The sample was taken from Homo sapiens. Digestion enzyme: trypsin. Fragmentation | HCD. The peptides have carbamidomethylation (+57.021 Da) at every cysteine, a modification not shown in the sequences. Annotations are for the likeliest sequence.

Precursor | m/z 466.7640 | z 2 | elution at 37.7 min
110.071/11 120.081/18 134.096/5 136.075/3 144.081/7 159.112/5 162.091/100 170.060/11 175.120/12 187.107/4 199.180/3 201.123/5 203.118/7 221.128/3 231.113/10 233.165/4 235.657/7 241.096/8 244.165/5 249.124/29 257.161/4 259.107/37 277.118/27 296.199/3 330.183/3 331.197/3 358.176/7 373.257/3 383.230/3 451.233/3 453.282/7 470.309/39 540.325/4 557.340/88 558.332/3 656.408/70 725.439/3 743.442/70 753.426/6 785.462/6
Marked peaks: 175.120 (y1); 373.257 (y3); 470.309 (y4); 235.657 (y4++); 557.340 (y5); 656.408 (y6); 743.442 (y7); 277.118 (b2); 257.161 (y2-NH3); 453.282 (y4-NH3); 725.439 (y7-H2O); 259.107 (b2-H2O); 358.176 (b3-H2O); 162.091 (a1); 249.124 (a2); 159.112 (internal SV-CO); 187.107 (internal SV); 296.199 (internal PVV); 383.230 (internal VSPV); 120.081 (Imm-F)
Assignment: (+42.01)-FSVSPVVR
Reliability: secure
Other possibilities: none in contention
PTMs: acetylation on the N-terminus
Chemical formula: C43H69N11O12
Monoisotopic mass: 931.5127 Da
Precursor mass error: +0.8 ppm
Intensity explained: 83%
Protein: Elongation factor 2 (EEF2, P13639)
Protein positions: 499-506
Protein's organism: Homo sapiens
Precursor neutral mass: 931.513 Da
Order not fixed by the main ion series: none